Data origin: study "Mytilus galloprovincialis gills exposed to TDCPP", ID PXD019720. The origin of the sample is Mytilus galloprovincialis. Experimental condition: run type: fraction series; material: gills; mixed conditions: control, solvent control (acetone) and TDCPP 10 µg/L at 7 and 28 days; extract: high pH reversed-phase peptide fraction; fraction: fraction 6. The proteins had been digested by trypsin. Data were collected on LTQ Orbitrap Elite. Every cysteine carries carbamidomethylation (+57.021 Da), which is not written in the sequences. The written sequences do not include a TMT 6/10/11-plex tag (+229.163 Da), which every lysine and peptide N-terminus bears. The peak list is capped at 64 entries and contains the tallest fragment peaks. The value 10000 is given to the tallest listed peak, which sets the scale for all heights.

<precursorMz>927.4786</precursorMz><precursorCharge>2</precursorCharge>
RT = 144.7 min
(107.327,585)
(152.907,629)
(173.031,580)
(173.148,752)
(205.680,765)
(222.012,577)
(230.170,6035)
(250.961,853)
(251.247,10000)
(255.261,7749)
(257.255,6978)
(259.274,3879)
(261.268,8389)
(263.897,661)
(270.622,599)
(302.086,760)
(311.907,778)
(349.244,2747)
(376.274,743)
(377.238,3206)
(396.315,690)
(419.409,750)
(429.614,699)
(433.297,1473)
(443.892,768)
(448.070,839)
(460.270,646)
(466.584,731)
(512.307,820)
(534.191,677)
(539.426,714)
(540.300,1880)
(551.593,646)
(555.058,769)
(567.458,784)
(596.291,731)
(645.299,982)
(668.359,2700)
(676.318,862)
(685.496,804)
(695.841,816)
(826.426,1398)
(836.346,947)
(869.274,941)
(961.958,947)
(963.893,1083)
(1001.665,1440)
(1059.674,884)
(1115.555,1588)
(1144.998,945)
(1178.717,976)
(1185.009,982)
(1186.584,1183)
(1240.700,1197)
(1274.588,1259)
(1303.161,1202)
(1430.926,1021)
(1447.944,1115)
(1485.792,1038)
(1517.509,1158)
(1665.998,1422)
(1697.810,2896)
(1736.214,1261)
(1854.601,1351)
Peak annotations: 376.274 [y1], 433.297 [y2], 1115.555 [y8], 1186.584 [y9], 377.238 [b1], 540.300 [b2], 668.359 [b3], 826.426 [b5], 1274.588 [b9], 349.244 [a1], 512.307 [a2], 230.170 [tag ion]
Top candidate: FYQASTSEMFGK 99%
PTMs: only the fixed ones
Precursor mass error: -0.5 ppm
Share of listed intensity explained: 24%
Backbone bonds with an ion: 8 of 11
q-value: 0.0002
Precursor neutral mass: 1852.943 Da
Stretches of unproven order: T6-M9